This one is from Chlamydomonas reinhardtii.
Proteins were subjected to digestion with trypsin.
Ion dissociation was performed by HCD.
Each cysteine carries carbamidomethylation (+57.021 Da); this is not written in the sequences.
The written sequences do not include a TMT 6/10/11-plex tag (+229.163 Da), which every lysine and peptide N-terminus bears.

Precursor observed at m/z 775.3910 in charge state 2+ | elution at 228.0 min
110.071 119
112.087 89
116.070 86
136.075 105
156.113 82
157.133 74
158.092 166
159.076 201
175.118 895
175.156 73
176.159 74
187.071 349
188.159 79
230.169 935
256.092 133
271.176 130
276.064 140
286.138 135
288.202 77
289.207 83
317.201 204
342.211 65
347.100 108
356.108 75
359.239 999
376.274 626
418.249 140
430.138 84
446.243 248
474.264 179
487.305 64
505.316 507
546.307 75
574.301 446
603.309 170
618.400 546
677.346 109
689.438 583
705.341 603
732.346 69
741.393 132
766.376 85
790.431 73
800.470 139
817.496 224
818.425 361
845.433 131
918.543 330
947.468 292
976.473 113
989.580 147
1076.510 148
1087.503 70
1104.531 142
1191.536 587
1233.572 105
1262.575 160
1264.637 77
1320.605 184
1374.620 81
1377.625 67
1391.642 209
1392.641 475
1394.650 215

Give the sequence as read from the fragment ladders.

The neutral mass calculated from the precursor m/z 775.3910 and charge 2+ is 1548.767 Da.

y ladder, starting at 19.018 for water plus a proton, read from the C-terminus:
y1 175.118: +156.100 = R
y2 288.202: +113.084 = L/I
y3 359.239: +71.037 = A
y4 474.264: +115.025 = D
y5 603.309: +129.045 = E
y6 732.346: +129.037 = E
y7 845.433: +113.087 = L/I
y8 976.473: +131.040 = M
y9 1104.531: +128.058 = Q
y10 1233.572: +129.041 = E
From the final y ion to the full peptide (MH+): 316.20 = S with the terminal +229.16

Reading from the N-terminal end, the b series starts at a proton (1.007):
b1 317.201: +316.194 = S with the terminal +229.16
b2 446.243: +129.042 = E
b3 574.301: +128.058 = Q
b4 705.341: +131.040 = M
b5 818.425: +113.084 = L/I
b6 947.468: +129.043 = E
b7 1076.510: +129.042 = E
b8 1191.536: +115.026 = D
b9 1262.575: +71.039 = A
Last b ion to MH+ minus water: 269.19 = perhaps L/I + R (order unknown)

This spectrum was matched to SEQMLEEDALR, which has a computed mass of 1548.766 Da. The ladders do not distinguish L from I.

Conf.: 0.99
Ions assigned: 112.087 -> imm R-NH3, 158.092 -> y1-NH3, 159.076 -> int. DA-CO, 175.118 -> y1, 187.071 -> int. DA, 230.169 -> intact tag, 271.176 -> y2-NH3, 288.202 -> y2, 289.207 -> a1, 317.201 -> b1, 342.211 -> y3-NH3, 359.239 -> y3, 418.249 -> a2, 446.243 -> b2, 474.264 -> y4, 546.307 -> a3, 574.301 -> b3, 603.309 -> y5, 677.346 -> a4, 705.341 -> b4, 732.346 -> y6, 766.376 -> prec-H2O²⁺, 790.431 -> a5, 818.425 -> b5, 845.433 -> y7, 947.468 -> b6, 976.473 -> y8, 1076.510 -> b7, 1087.503 -> y9-NH3, 1104.531 -> y9, 1191.536 -> b8, 1233.572 -> y10, 1262.575 -> b9